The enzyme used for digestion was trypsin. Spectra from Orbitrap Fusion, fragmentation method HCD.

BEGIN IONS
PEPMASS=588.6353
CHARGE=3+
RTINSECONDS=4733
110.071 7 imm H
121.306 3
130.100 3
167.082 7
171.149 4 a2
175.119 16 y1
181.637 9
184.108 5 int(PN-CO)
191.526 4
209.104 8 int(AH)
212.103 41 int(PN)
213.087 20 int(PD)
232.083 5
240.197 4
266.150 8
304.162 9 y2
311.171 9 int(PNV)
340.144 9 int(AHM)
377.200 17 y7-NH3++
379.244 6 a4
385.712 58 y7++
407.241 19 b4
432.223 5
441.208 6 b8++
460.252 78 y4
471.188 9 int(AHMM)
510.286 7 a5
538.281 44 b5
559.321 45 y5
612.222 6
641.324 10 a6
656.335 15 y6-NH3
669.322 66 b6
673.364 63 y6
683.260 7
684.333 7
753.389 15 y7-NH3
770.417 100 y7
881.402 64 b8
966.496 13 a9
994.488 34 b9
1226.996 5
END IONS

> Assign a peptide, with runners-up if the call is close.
{"VVAHMMPDLPNVGVER": 0.99}